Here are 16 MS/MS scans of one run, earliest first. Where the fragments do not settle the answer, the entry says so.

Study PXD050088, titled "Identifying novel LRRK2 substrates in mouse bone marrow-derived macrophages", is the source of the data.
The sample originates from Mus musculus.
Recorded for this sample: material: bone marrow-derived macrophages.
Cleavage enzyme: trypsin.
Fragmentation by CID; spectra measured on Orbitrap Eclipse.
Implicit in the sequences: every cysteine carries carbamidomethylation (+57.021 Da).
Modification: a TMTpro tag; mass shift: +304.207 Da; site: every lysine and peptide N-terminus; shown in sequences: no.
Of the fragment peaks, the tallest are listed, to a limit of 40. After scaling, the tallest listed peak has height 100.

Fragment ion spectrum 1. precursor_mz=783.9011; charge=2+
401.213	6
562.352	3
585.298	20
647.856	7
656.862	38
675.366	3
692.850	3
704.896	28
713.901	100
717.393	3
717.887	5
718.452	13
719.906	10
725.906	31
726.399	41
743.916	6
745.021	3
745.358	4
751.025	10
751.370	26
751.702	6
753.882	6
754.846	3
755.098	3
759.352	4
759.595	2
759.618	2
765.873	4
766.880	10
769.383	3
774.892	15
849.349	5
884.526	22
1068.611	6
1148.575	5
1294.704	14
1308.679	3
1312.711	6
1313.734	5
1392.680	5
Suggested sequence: SAVRPS(+79.97)PSPER
P(correct): 0.98
Theoretical neutral mass: 1565.7888 Da | Backbone bonds with an ion: 5 of 10 | Taxon: Mus musculus
Annotated peaks:
401.213	6	y3
562.352	3	b3
585.298	20	y5
647.856	7	b10-H3PO4++
656.862	38	?
675.366	3	?
692.850	3	?
704.896	28	?
713.901	100	?
717.393	3	?
717.887	5	?
718.452	13	b4
719.906	10	?
725.906	31	?
726.399	41	?
743.916	6	?
745.021	3	?
745.358	4	?
751.025	10	?
751.370	26	y7-H3PO4
751.702	6	?
753.882	6	?
754.846	3	?
755.098	3	?
759.352	4	?
759.595	2	?
759.618	2	?
765.873	4	?
766.880	10	?
769.383	3	?
774.892	15	prec-H2O++
849.349	5	y7
884.526	22	b6-H3PO4
1068.611	6	b8-H3PO4
1148.575	5	b8-H2O
1294.704	14	b10-H3PO4
1308.679	3	?
1312.711	6	?
1313.734	5	?
1392.680	5	b10

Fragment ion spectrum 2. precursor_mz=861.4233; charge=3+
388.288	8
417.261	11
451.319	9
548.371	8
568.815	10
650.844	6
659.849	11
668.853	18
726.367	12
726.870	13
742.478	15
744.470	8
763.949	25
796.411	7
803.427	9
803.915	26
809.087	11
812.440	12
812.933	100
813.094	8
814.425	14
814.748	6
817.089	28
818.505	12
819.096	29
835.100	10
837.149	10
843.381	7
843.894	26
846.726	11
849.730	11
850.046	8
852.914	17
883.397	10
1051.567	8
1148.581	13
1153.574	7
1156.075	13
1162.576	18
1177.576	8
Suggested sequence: RS(+79.97)LTSSDDAESSEPERK
P(correct): 0.25
Next best: RSLTS(+79.97)SDDAESSEPERK - 0.25; RSLTSS(+79.97)DDAESSEPERK - 0.25; RSLT(+79.97)SSDDAESSEPERK - 0.10
Taxon: Mus musculus
Annotated peaks (best match):
388.288	8	?
417.261	11	y4++
451.319	9	y1
548.371	8	?
568.815	10	y7++
650.844	6	?
659.849	11	y9-H2O++
668.853	18	y9++
726.367	12	y10++
726.870	13	y10++ M+1
742.478	15	?
744.470	8	b4-H3PO4
763.949	25	?
796.411	7	?
803.427	9	?
803.915	26	?
809.087	11	?
812.440	12	?
812.933	100	?
813.094	8	?
814.425	14	?
814.748	6	?
817.089	28	?
818.505	12	?
819.096	29	?
835.100	10	?
837.149	10	?
843.381	7	?
843.894	26	?
846.726	11	?
849.730	11	?
850.046	8	?
852.914	17	?
883.397	10	?
1051.567	8	?
1148.581	13	b8-H3PO4
1153.574	7	?
1156.075	13	?
1162.576	18	?
1177.576	8	?

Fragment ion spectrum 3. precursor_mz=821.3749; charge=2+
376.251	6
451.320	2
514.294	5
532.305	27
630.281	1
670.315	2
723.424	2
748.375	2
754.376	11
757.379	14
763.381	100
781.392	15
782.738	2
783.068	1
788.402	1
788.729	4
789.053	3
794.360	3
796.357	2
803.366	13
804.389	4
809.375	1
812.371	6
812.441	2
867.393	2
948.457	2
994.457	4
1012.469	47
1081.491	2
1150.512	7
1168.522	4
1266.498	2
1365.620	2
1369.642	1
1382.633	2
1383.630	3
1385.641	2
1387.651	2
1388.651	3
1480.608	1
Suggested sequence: ASS(+79.97)PSASSSSSFR
P(correct): 0.85
Theoretical neutral mass: 1640.7368 Da | Backbone bonds with an ion: 3 of 12 | Taxon: Mus musculus
Annotated peaks:
376.251	6	b1
451.320	2	?
514.294	5	?
532.305	27	b3-H3PO4
630.281	1	b3
670.315	2	y6
723.424	2	?
748.375	2	?
754.376	11	?
757.379	14	?
763.381	100	?
781.392	15	?
782.738	2	?
783.068	1	?
788.402	1	?
788.729	4	?
789.053	3	?
794.360	3	?
796.357	2	b5-H2O
803.366	13	?
804.389	4	?
809.375	1	?
812.371	6	prec-H2O++
812.441	2	?
867.393	2	b6-H2O
948.457	2	?
994.457	4	y10-H2O
1012.469	47	y10
1081.491	2	y11-H3PO4
1150.512	7	?
1168.522	4	y12-H3PO4
1266.498	2	y12
1365.620	2	?
1369.642	1	b12-H3PO4
1382.633	2	?
1383.630	3	?
1385.641	2	?
1387.651	2	?
1388.651	3	?
1480.608	1	?

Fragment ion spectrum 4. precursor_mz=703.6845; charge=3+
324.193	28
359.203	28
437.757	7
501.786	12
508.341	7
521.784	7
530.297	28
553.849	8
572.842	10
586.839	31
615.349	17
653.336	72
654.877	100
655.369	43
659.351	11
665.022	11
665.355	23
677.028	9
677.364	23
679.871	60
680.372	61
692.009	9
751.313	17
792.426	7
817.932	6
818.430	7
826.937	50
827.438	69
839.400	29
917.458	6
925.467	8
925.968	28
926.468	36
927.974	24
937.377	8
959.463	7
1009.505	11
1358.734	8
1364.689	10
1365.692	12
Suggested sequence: RADLNQGIGEPQS(+79.97)PSR
P(correct): 0.99
Theoretical neutral mass: 2108.0336 Da | Backbone bonds with an ion: 9 of 15 | Taxon: Mus musculus
Annotated peaks:
324.193	28	b3++
359.203	28	y3
437.757	7	b5++
501.786	12	b6++
508.341	7	?
521.784	7	b7-NH3++
530.297	28	b7++
553.849	8	?
572.842	10	?
586.839	31	b8++
615.349	17	b9++
653.336	72	y6-H3PO4
654.877	100	?
655.369	43	?
659.351	11	?
665.022	11	?
665.355	23	?
677.028	9	?
677.364	23	?
679.871	60	b10++
680.372	61	b10++ M+1
692.009	9	?
751.313	17	y6
792.426	7	b12++
817.932	6	?
818.430	7	?
826.937	50	b13-H3PO4++
827.438	69	b13-H3PO4++ M+1
839.400	29	y8-H3PO4
917.458	6	?
925.467	8	?
925.968	28	?
926.468	36	?
927.974	24	?
937.377	8	y8
959.463	7	b15-NH3++
1009.505	11	y10-H3PO4
1358.734	8	b10
1364.689	10	y13-H3PO4
1365.692	12	y13-H3PO4 M+1

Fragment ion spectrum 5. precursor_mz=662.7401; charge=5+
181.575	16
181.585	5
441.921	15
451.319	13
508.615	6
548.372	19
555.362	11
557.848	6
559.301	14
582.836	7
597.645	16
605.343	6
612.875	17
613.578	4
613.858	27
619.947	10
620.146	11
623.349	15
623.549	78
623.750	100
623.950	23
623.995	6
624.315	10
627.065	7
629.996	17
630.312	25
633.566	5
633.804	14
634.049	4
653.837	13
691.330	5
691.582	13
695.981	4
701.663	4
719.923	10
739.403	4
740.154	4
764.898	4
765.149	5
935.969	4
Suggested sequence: REGKEDEAS(+79.97)T(+79.97)DVDEKPK
P(correct): 0.90
Theoretical neutral mass: 3308.6685 Da | Backbone bonds with an ion: 7 of 16 | Taxon: Mus musculus
Annotated peaks:
181.575	16	?
181.585	5	?
441.921	15	b6+++
451.319	13	y1
508.615	6	b8+++
548.372	19	y2
555.362	11	y4++
557.848	6	?
559.301	14	?
582.836	7	?
597.645	16	?
605.343	6	?
612.875	17	y5++
613.578	4	?
613.858	27	?
619.947	10	?
620.146	11	?
623.349	15	?
623.549	78	?
623.750	100	?
623.950	23	?
623.995	6	?
624.315	10	?
627.065	7	?
629.996	17	?
630.312	25	?
633.566	5	?
633.804	14	?
634.049	4	?
653.837	13	?
691.330	5	?
691.582	13	?
695.981	4	b12+++
701.663	4	?
719.923	10	y7++
739.403	4	?
740.154	4	?
764.898	4	?
765.149	5	?
935.969	4	?

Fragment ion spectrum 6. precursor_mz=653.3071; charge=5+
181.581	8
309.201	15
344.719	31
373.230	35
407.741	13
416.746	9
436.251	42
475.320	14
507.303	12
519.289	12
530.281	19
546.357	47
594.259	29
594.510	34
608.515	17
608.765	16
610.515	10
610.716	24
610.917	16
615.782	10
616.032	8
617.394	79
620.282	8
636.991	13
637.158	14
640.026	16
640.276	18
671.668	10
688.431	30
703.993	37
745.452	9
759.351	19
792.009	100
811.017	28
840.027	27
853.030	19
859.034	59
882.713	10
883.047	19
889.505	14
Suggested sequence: VAAAAGSGPS(+79.97)PPCS(+79.97)PGHDRERQPLLDR
P(correct): 0.85
Theoretical neutral mass: 3261.5076 Da | Backbone bonds with an ion: 9 of 26 | Taxon: Mus musculus
Annotated peaks:
181.581	8	?
309.201	15	?
344.719	31	?
373.230	35	?
407.741	13	?
416.746	9	?
436.251	42	?
475.320	14	b2
507.303	12	?
519.289	12	?
530.281	19	y13+++
546.357	47	b3
594.259	29	?
594.510	34	?
608.515	17	?
608.765	16	?
610.515	10	?
610.716	24	?
610.917	16	?
615.782	10	?
616.032	8	?
617.394	79	b4
620.282	8	?
636.991	13	?
637.158	14	?
640.026	16	?
640.276	18	?
671.668	10	?
688.431	30	b5
703.993	37	y17+++
745.452	9	b6
759.351	19	?
792.009	100	y19+++
811.017	28	y20+++
840.027	27	y21+++
853.030	19	?
859.034	59	y22+++
882.713	10	y23+++
883.047	19	y23+++ M+1
889.505	14	b8

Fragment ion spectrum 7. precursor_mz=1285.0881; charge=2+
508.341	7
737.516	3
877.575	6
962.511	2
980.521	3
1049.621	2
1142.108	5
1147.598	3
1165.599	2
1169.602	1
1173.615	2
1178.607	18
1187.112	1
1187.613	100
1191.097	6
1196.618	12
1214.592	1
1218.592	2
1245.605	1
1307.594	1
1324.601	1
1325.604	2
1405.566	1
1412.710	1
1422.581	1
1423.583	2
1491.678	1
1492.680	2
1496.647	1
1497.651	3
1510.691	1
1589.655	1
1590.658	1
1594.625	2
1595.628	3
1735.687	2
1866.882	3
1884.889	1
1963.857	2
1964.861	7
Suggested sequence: KGT(+79.97)GDCS(+79.97)DEEVDGK
P(correct): 0.90
Theoretical neutral mass: 2568.1638 Da | Backbone bonds with an ion: 5 of 13 | Taxon: Mus musculus
Annotated peaks:
508.341	7	y2
737.516	3	b1
877.575	6	b3-H3PO4
962.511	2	y6-H2O
980.521	3	y6
1049.621	2	b5-H3PO4
1142.108	5	?
1147.598	3	b5
1165.599	2	?
1169.602	1	?
1173.615	2	?
1178.607	18	?
1187.112	1	?
1187.613	100	?
1191.097	6	?
1196.618	12	?
1214.592	1	?
1218.592	2	?
1245.605	1	?
1307.594	1	?
1324.601	1	y9-H3PO4
1325.604	2	y9-H3PO4 M+1
1405.566	1	?
1412.710	1	?
1422.581	1	y9
1423.583	2	y9 M+1
1491.678	1	b8-H3PO4
1492.680	2	b8-H3PO4 M+1
1496.647	1	y11-H3PO4
1497.651	3	?
1510.691	1	?
1589.655	1	b8
1590.658	1	b8 M+1
1594.625	2	y11
1595.628	3	y11 M+1
1735.687	2	?
1866.882	3	?
1884.889	1	?
1963.857	2	b12-H3PO4
1964.861	7	?

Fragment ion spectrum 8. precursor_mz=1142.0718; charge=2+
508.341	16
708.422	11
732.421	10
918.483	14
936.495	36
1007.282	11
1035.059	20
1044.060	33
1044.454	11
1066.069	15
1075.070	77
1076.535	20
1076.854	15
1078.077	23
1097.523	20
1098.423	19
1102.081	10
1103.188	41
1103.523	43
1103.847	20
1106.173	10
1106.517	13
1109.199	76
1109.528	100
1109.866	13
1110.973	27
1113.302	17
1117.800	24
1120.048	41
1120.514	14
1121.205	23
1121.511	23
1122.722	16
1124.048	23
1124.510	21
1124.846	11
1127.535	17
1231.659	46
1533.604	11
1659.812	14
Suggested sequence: VEGSSTASS(+79.97)GSQLAEGK
P(correct): 0.40
Next best: VEGSSTAS(+79.97)SGSQLAEGK - 0.10; VEGSSTASSGS(+79.97)QLAEGK - 0.05
Annotated peaks (best match):
508.341	16	y2
708.422	11	y4
732.421	10	?
918.483	14	b7-H2O
936.495	36	b7
1007.282	11	?
1035.059	20	?
1044.060	33	?
1044.454	11	?
1066.069	15	?
1075.070	77	?
1076.535	20	?
1076.854	15	?
1078.077	23	?
1097.523	20	?
1098.423	19	?
1102.081	10	?
1103.188	41	?
1103.523	43	?
1103.847	20	?
1106.173	10	?
1106.517	13	?
1109.199	76	?
1109.528	100	?
1109.866	13	?
1110.973	27	?
1113.302	17	?
1117.800	24	?
1120.048	41	?
1120.514	14	?
1121.205	23	?
1121.511	23	?
1122.722	16	?
1124.048	23	?
1124.510	21	?
1124.846	11	?
1127.535	17	?
1231.659	46	?
1533.604	11	?
1659.812	14	?

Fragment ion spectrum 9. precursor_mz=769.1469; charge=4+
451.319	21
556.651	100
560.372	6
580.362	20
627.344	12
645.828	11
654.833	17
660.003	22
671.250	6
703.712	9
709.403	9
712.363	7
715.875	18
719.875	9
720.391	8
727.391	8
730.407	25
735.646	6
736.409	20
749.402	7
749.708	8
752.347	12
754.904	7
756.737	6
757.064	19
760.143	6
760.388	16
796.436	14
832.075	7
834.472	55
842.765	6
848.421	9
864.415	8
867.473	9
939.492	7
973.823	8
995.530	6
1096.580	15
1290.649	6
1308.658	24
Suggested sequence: RPEEEVLTLRGT(+79.97)PDTGAASEEK
P(correct): 0.80
Next best: RPEEEVLT(+79.97)LRGTPDTGAASEEK - 0.10
Taxon: Mus musculus
Annotated peaks (best match):
451.319	21	y1
556.651	100	?
560.372	6	?
580.362	20	y2
627.344	12	?
645.828	11	y10-H2O++
654.833	17	y10++
660.003	22	b14+++
671.250	6	?
703.712	9	?
709.403	9	y3
712.363	7	?
715.875	18	?
719.875	9	?
720.391	8	?
727.391	8	?
730.407	25	?
735.646	6	?
736.409	20	?
749.402	7	?
749.708	8	?
752.347	12	?
754.904	7	?
756.737	6	?
757.064	19	?
760.143	6	?
760.388	16	?
796.436	14	y4
832.075	7	b20+++
834.472	55	b12-H3PO4++
842.765	6	?
848.421	9	?
864.415	8	?
867.473	9	y5
939.492	7	?
973.823	8	?
995.530	6	y7
1096.580	15	y8
1290.649	6	y10-H2O
1308.658	24	y10

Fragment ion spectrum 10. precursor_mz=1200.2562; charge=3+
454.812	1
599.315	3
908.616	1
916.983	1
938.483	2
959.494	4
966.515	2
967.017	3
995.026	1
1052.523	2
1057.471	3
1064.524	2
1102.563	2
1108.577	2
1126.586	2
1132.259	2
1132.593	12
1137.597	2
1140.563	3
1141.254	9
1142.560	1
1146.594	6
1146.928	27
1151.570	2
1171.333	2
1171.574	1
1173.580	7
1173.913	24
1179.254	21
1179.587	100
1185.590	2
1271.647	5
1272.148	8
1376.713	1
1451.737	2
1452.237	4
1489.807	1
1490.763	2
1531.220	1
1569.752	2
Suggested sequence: AFRGQGSEPAAITGGQVGPETPEPPPS(+79.97)PPETR
P(correct): 0.90
Theoretical neutral mass: 3597.7425 Da | Backbone bonds with an ion: 8 of 31 | Taxon: Mus musculus
Annotated peaks:
454.812	1	?
599.315	3	y5
908.616	1	?
916.983	1	b16++
938.483	2	?
959.494	4	y9-H3PO4
966.515	2	b17++
967.017	3	b17++ M+1
995.026	1	b18++
1052.523	2	?
1057.471	3	y9
1064.524	2	?
1102.563	2	?
1108.577	2	?
1126.586	2	?
1132.259	2	?
1132.593	12	?
1137.597	2	b8
1140.563	3	?
1141.254	9	?
1142.560	1	?
1146.594	6	?
1146.928	27	?
1151.570	2	?
1171.333	2	?
1171.574	1	?
1173.580	7	?
1173.913	24	?
1179.254	21	?
1179.587	100	?
1185.590	2	y11-H3PO4
1271.647	5	b23++
1272.148	8	b23++ M+1
1376.713	1	b11
1451.737	2	b27-H3PO4++
1452.237	4	b27-H3PO4++ M+1
1489.807	1	b12
1490.763	2	?
1531.220	1	?
1569.752	2	y15-H3PO4

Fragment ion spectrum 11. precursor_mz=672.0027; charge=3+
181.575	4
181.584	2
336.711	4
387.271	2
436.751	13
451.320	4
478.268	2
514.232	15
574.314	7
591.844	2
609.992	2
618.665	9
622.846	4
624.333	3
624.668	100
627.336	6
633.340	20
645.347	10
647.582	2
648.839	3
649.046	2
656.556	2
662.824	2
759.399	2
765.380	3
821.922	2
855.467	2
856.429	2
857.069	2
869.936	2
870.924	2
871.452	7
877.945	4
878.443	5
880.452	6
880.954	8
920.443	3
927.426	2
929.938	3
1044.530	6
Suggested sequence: GYSFTTT(+79.97)AEREIVR
P(correct): 0.85
Next best: GYSFT(+79.97)TTAEREIVR - 0.10; GYSFTT(+79.97)TAEREIVR - 0.05
Theoretical neutral mass: 2012.9893 Da | Backbone bonds with an ion: 5 of 13
Annotated peaks (best match):
181.575	4	?
181.584	2	?
336.711	4	y5++
387.271	2	y3
436.751	13	y7++
451.320	4	?
478.268	2	y8-H3PO4++
514.232	15	?
574.314	7	?
591.844	2	?
609.992	2	?
618.665	9	?
622.846	4	?
624.333	3	?
624.668	100	?
627.336	6	?
633.340	20	?
645.347	10	?
647.582	2	?
648.839	3	?
649.046	2	?
656.556	2	?
662.824	2	?
759.399	2	b4
765.380	3	b11-H3PO4++
821.922	2	b12-H3PO4++
855.467	2	y7-NH3
856.429	2	?
857.069	2	?
869.936	2	?
870.924	2	?
871.452	7	b13-H3PO4++
877.945	4	?
878.443	5	?
880.452	6	?
880.954	8	?
920.443	3	b13++
927.426	2	?
929.938	3	?
1044.530	6	b7-H3PO4

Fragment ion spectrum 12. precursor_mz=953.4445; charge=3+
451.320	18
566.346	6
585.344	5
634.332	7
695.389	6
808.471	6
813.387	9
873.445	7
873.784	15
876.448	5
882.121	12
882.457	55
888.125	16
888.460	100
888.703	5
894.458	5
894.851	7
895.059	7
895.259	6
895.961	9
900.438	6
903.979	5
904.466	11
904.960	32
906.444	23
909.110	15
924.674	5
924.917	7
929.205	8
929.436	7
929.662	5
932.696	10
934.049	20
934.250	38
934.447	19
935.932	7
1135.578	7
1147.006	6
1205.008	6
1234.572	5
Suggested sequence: KTS(+79.97)FDENDS(+79.97)EELEDK
P(correct): 0.70
Next best: KT(+79.97)SFDENDS(+79.97)EELEDK - 0.20
Taxon: Mus musculus
Annotated peaks (best match):
451.320	18	y1
566.346	6	y2
585.344	5	b5-H3PO4++
634.332	7	b5++
695.389	6	y3
808.471	6	y4
813.387	9	b8++
873.445	7	?
873.784	15	?
876.448	5	?
882.121	12	?
882.457	55	?
888.125	16	?
888.460	100	?
888.703	5	?
894.458	5	?
894.851	7	?
895.059	7	?
895.259	6	?
895.961	9	?
900.438	6	?
903.979	5	?
904.466	11	?
904.960	32	?
906.444	23	?
909.110	15	?
924.674	5	?
924.917	7	?
929.205	8	?
929.436	7	?
929.662	5	?
932.696	10	?
934.049	20	?
934.250	38	?
934.447	19	?
935.932	7	?
1135.578	7	y7-H3PO4
1147.006	6	?
1205.008	6	?
1234.572	5	?

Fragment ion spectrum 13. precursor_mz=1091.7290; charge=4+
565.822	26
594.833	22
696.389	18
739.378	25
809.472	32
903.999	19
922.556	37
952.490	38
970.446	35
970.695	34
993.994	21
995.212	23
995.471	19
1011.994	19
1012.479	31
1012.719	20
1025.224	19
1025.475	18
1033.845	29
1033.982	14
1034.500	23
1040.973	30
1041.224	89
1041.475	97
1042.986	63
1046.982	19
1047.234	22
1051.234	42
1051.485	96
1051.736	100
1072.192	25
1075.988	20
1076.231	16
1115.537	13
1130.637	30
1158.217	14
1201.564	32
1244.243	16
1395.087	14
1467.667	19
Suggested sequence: EYVLLHESSDTSELDRKEDEDDEEEEM(+15.99)VS(+79.97)DS
P(correct): 0.55
Next best: EYVLLHESSDTS(+79.97)ELDRKEDEDDEEEEM(+15.99)VSDS - 0.20; EYVLLHESSDT(+79.97)SELDRKEDEDDEEEEM(+15.99)VSDS - 0.05; EYVLLHESSDTSELDRKEDEDDEEEEM(+15.99)VSDS(+79.97) - 0.05
Taxon: Mus musculus
Annotated peaks (best match):
565.822	26	?
594.833	22	b7++
696.389	18	b3
739.378	25	b10++
809.472	32	b4
903.999	19	?
922.556	37	b5
952.490	38	b19+++
970.446	35	?
970.695	34	?
993.994	21	?
995.212	23	?
995.471	19	?
1011.994	19	b15++
1012.479	31	?
1012.719	20	?
1025.224	19	?
1025.475	18	?
1033.845	29	b21+++
1033.982	14	?
1034.500	23	?
1040.973	30	?
1041.224	89	?
1041.475	97	?
1042.986	63	?
1046.982	19	?
1047.234	22	?
1051.234	42	?
1051.485	96	?
1051.736	100	?
1072.192	25	b22+++
1075.988	20	?
1076.231	16	?
1115.537	13	?
1130.637	30	?
1158.217	14	b24+++
1201.564	32	?
1244.243	16	b26+++
1395.087	14	y21-H3PO4++
1467.667	19	?

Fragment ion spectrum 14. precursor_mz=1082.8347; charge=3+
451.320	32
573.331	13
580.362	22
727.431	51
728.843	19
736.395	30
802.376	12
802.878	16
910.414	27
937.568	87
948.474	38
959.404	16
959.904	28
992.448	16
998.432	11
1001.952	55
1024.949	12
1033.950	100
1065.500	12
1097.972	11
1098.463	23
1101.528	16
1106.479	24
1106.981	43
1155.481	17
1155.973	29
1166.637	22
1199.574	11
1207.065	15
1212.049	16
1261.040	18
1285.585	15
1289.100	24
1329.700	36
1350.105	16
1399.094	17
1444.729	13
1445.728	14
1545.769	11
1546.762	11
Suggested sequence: AQS(+79.97)YPDNHQEFTDYDNPIFEK
P(correct): 0.99
Theoretical neutral mass: 3245.4840 Da | Backbone bonds with an ion: 9 of 20 | Taxon: Mus musculus
Annotated peaks:
451.320	32	y1
573.331	13	b3-H3PO4
580.362	22	y2
727.431	51	y3
728.843	19	b10-H3PO4++
736.395	30	b4-H3PO4
802.376	12	b11-H3PO4++
802.878	16	b11-H3PO4++ M+1
910.414	27	b13-H3PO4++
937.568	87	y5
948.474	38	b6-H3PO4
959.404	16	b13++
959.904	28	b13++ M+1
992.448	16	?
998.432	11	?
1001.952	55	?
1024.949	12	?
1033.950	100	?
1065.500	12	?
1097.972	11	?
1098.463	23	?
1101.528	16	?
1106.479	24	b16-H3PO4++
1106.981	43	b16-H3PO4++ M+1
1155.481	17	?
1155.973	29	?
1166.637	22	y7
1199.574	11	b8-H3PO4
1207.065	15	y17++
1212.049	16	?
1261.040	18	?
1285.585	15	?
1289.100	24	?
1329.700	36	y8
1350.105	16	?
1399.094	17	?
1444.729	13	y9
1445.728	14	y9 M+1
1545.769	11	y10
1546.762	11	y10 M+1

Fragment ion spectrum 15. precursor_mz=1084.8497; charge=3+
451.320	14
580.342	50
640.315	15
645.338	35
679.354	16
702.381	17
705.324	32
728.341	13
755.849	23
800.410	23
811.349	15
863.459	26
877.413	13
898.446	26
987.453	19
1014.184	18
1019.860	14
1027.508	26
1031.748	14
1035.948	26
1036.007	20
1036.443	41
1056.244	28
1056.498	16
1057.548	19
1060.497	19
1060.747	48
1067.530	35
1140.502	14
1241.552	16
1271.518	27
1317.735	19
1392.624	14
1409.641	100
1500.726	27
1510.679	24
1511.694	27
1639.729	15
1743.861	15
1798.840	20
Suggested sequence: FQPGET(+79.97)LTEILETPATNEQEAEHQR
P(correct): 0.60
Next best: FQPGETLT(+79.97)EILETPATNEQEAEHQR - 0.30
Taxon: Mus musculus
Annotated peaks (best match):
451.320	14	?
580.342	50	b2
640.315	15	y5
645.338	35	?
679.354	16	?
702.381	17	?
705.324	32	y12++
728.341	13	?
755.849	23	y13++
800.410	23	?
811.349	15	?
863.459	26	b5
877.413	13	?
898.446	26	?
987.453	19	?
1014.184	18	?
1019.860	14	?
1027.508	26	?
1031.748	14	?
1035.948	26	?
1036.007	20	?
1036.443	41	?
1056.244	28	?
1056.498	16	?
1057.548	19	?
1060.497	19	?
1060.747	48	?
1067.530	35	?
1140.502	14	y9
1241.552	16	y10
1271.518	27	?
1317.735	19	?
1392.624	14	y12-NH3
1409.641	100	y12
1500.726	27	b10
1510.679	24	y13
1511.694	27	y13 M+1
1639.729	15	y14
1743.861	15	?
1798.840	20	?

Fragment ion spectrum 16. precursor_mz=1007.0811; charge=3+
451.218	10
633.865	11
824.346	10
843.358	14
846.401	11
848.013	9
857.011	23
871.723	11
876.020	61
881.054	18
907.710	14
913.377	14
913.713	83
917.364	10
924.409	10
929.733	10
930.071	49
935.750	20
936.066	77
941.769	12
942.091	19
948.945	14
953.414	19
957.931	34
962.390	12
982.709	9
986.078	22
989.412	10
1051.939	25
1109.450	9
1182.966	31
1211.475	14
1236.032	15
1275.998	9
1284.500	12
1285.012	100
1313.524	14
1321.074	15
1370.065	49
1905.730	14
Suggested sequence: AEAKEES(+79.97)EES(+79.97)DEDM(+15.99)GFGLFD
P(correct): 0.90
Theoretical neutral mass: 3018.2264 Da | Backbone bonds with an ion: 9 of 19 | Taxon: Mus musculus
Annotated peaks:
451.218	10	y4
633.865	11	b6++
824.346	10	?
843.358	14	?
846.401	11	b9++
848.013	9	?
857.011	23	?
871.723	11	?
876.020	61	?
881.054	18	?
907.710	14	?
913.377	14	?
913.713	83	?
917.364	10	y8
924.409	10	?
929.733	10	?
930.071	49	?
935.750	20	?
936.066	77	?
941.769	12	?
942.091	19	?
948.945	14	?
953.414	19	?
957.931	34	?
962.390	12	?
982.709	9	?
986.078	22	?
989.412	10	?
1051.939	25	b12++
1109.450	9	b13++
1182.966	31	b14++
1211.475	14	b15++
1236.032	15	b16-H3PO4++
1275.998	9	b16-H2O++
1284.500	12	?
1285.012	100	b16++
1313.524	14	b17++
1321.074	15	b18-H3PO4++
1370.065	49	b18++
1905.730	14	?